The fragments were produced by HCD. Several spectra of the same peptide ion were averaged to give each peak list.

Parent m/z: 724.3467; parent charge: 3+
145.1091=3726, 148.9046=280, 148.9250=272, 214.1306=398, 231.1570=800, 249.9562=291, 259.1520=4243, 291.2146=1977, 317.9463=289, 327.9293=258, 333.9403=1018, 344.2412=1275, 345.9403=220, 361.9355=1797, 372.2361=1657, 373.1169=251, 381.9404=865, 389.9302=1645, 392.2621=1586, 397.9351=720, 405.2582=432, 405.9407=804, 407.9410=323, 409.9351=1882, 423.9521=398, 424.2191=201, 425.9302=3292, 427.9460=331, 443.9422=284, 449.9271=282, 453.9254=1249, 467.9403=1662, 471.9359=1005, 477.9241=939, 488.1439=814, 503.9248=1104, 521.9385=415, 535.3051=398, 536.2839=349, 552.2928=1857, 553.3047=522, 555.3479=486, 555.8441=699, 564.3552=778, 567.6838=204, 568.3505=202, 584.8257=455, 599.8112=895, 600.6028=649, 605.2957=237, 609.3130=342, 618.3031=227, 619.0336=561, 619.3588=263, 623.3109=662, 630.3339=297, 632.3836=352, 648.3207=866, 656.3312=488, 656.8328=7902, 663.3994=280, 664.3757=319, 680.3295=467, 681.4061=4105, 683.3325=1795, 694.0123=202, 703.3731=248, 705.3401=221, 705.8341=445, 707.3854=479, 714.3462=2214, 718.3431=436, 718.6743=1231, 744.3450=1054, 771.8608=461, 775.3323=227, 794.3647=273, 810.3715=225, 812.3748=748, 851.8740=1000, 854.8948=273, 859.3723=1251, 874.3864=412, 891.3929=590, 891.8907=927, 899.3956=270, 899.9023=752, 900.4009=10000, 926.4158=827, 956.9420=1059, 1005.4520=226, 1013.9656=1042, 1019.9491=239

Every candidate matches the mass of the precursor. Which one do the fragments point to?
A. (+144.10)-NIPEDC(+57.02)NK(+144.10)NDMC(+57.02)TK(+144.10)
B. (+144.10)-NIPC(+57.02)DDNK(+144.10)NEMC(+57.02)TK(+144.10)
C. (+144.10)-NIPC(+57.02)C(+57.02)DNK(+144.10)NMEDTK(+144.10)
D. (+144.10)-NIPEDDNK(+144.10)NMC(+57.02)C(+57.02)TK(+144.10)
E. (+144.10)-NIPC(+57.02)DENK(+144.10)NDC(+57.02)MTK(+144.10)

Option: B; peptide: (+144.10)-NIPC(+57.02)DDNK(+144.10)NEMC(+57.02)TK(+144.10). The b and y ion matches total 11 for A, 20 for B, 8 for C, 9 for D and 12 for E.

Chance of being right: 0.99
Annotation: whole tag 145.1091; a1 231.1570; b1 259.1520; y1 291.2146; a2 344.2412; b2 372.2361; int PC(+57.02)D 373.1169; y2 392.2621; int PC(+57.02)DD 488.1439; y3 552.2928; y3 isotope 553.3047; y7++ 599.8112; y12+++ 600.6028; b8++ 623.3109; int NK(+144.10)NE 630.3339; y8-NH3++ 648.3207; y8++ 656.8328; b9++ 680.3295; y4 683.3325; y9-H2O++ 705.3401; y9-NH3++ 705.8341; y9++ 714.3462; precursor-H2O+++ 718.3431; precursor-NH3+++ 718.6743; b5 744.3450; y10++ 771.8608; y5-H2O 794.3647; b11++ 810.3715; y5 812.3748; y11++ 851.8740; b6 859.3723; int PC(+57.02)DDNK(+144.10) 874.3864; y12-H2O++ 891.3929; y12-NH3++ 891.8907; y12++ 900.4009; y6 926.4158; y13++ 956.9420